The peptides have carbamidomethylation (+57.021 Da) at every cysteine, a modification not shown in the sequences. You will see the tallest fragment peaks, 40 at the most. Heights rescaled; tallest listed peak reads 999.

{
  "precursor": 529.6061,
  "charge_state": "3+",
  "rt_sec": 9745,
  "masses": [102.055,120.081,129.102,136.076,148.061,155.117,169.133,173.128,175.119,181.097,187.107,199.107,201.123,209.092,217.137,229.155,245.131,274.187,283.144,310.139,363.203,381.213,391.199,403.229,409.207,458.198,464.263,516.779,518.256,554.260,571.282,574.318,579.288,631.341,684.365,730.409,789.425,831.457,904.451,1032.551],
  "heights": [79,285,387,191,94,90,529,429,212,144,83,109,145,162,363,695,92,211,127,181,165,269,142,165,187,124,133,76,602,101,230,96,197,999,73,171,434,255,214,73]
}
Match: LMYFKDPLDAFAR
Probability: 99%
Competing matches: -
Mods: none
Bond coverage: 7 of 12
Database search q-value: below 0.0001
From protein: Arf-GAP with dual PH domain-containing protein 1 (ADAP1, O75689)
Position in protein: 282-294
Stretches of unproven order: L1-M2, Y3-F4, P7-L8, A10-A12
Peak annotations: {"175.119": "y1", "464.263": "y4", "579.288": "y5", "789.425": "y7", "904.451": "y8", "1032.551": "y9", "516.779": "y9++", "245.131": "b2", "217.137": "a2", "391.199": "int. FKD", "554.260": "int. YFKD", "120.081": "Imm-F", "136.076": "Imm-Y"}

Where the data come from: The sample under study is from Homo sapiens. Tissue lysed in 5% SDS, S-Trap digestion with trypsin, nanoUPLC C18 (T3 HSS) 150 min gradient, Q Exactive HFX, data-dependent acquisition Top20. The sample: material: brain tissue; clinical group: idiopathic Parkinson's disease. Protein cleavage by trypsin. Method used for fragmentation: HCD.